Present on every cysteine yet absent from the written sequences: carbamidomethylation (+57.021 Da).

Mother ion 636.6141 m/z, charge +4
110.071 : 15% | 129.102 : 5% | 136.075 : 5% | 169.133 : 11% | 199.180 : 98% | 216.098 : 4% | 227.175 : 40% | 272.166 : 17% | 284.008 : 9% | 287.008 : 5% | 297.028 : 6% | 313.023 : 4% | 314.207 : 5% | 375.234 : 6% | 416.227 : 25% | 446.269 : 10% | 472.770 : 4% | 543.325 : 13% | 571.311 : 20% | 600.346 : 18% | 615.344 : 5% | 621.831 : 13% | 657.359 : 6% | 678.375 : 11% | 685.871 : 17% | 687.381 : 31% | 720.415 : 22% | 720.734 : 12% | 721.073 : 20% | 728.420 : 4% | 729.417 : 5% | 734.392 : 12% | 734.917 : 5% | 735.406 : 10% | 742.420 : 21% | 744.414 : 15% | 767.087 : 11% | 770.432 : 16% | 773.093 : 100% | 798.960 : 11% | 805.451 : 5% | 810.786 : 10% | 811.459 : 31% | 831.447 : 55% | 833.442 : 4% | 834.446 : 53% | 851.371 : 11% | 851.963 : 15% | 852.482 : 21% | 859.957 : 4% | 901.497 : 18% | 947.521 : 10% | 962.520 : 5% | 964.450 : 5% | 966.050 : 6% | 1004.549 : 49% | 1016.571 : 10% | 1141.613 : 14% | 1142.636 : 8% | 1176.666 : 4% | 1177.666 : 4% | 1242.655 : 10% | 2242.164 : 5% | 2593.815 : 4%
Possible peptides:
1. LLSAGATKVYAILTHGIFSGPAISR - confident
Mods: none | Molecular formula: C117H191N31O32 | Error: +0.1 ppm | Matched intensity: 60% | Source protein: Ribose-phosphate pyrophosphokinase 2 (PRPS2, P11908) | Neutral mass: 2542.427 Da | Stretches of unproven order: A4-K8, I23-R25
Interpreted peaks:
773.093 y23^3+
199.180 a2
834.446 y8
1004.549 y10
227.175 b2
687.381 y7
571.311 y11^2+
901.497 y17^2+
600.346 y6
272.166 y5^2+
770.432 y15^2+
110.071 H immonium
851.963 y16^2+
1141.613 y11
543.325 y5
621.831 y12^2+
678.375 y13^2+
798.960 b16^2+
810.786 y24^3+
446.269 y4
1242.655 y12
947.521 y9
375.234 y3
136.075 Y immonium
314.207 b3
734.917 y14^2+
216.098 internal SAG
1176.666 b24-NH3^2+

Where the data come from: Species: Homo sapiens. The proteins had been digested by trypsin. Fragment ions were generated by HCD.